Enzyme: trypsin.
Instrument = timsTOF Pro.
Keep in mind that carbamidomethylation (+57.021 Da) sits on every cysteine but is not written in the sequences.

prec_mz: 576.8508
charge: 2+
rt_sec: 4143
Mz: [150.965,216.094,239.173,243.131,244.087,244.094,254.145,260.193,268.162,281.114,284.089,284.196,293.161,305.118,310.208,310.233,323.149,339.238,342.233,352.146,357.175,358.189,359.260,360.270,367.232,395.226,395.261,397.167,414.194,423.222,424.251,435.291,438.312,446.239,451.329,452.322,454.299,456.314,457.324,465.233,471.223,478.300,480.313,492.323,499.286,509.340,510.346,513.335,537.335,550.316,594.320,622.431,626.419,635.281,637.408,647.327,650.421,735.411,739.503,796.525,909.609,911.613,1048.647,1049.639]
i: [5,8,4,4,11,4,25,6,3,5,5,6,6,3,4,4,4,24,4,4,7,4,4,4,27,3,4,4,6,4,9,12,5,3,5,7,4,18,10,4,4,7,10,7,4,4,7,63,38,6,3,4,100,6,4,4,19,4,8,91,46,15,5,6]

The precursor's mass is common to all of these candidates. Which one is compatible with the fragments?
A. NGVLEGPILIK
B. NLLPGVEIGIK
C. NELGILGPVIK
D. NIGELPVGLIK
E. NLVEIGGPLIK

Choice C (NELGILGPVIK).

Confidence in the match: high, 99%
Peak identities: a2 216.09, int. EL 243.13, b2 244.09, y2 260.19, int. LGP 268.16, int. LGI 284.20, int. PVI 310.21, y3-NH3 342.23, b3 357.18, y3 359.26, int. LGPV 367.23, b4-NH3 397.17, b4 414.19, y4 456.31, y5 513.34, y6 626.42, y7 739.50, y8 796.53, y9 909.61